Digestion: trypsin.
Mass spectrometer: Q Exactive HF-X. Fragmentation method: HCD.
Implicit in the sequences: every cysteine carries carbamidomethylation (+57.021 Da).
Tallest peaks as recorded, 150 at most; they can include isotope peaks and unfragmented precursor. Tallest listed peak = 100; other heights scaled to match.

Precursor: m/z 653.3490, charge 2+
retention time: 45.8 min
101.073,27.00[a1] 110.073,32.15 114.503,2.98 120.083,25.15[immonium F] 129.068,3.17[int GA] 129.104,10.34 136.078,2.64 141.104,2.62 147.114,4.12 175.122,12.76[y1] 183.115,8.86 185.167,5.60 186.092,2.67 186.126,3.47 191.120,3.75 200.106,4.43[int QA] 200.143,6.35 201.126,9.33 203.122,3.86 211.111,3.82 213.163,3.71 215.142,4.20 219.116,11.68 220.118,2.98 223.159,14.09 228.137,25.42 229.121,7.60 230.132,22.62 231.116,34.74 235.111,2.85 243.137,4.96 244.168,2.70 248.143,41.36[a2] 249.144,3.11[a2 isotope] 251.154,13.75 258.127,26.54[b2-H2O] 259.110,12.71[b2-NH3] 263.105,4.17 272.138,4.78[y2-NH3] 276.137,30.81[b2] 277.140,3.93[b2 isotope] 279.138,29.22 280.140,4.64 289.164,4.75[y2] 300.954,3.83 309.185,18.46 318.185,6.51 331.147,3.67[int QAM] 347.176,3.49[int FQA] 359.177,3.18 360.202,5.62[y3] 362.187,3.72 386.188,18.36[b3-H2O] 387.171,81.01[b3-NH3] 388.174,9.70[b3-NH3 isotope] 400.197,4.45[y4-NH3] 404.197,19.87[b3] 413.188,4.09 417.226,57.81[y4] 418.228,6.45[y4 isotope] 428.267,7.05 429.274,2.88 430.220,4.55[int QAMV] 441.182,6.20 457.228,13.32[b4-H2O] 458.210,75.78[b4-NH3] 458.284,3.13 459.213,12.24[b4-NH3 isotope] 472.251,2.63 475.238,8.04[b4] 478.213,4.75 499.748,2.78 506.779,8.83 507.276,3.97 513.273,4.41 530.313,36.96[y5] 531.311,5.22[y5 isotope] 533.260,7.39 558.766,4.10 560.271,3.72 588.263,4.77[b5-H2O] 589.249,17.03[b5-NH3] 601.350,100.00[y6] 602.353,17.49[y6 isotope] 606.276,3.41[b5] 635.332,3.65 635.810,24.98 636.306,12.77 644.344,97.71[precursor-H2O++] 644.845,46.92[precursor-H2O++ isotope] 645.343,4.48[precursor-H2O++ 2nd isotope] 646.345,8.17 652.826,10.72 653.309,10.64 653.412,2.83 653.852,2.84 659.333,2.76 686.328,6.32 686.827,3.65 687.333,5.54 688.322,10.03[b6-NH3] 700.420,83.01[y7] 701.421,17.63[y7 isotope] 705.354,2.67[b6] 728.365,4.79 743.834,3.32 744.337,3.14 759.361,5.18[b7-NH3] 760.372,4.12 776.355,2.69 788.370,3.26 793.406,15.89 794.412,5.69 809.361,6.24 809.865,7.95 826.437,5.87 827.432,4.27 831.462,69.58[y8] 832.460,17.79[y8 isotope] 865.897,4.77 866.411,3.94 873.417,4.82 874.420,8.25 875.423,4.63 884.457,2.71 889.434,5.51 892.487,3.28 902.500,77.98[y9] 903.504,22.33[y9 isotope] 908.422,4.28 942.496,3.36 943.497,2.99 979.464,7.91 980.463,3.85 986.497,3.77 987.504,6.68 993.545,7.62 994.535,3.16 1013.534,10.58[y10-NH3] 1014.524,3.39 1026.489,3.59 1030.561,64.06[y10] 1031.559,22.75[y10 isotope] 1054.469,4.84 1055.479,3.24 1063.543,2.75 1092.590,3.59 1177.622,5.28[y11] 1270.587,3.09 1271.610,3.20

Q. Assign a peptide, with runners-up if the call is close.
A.
1. QFQAMVAIGANR (confidence 99%)

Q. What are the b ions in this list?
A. b2, b3, b4, b5 and b6.

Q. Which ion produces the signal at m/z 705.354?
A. That peak, m/z 705.354, is b6: the first 6 residues (QFQAMV), charge 1+.

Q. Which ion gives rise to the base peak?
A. m/z 601.350 is due to y6, that is, the last 6 residues (AIGANR), charge 1+.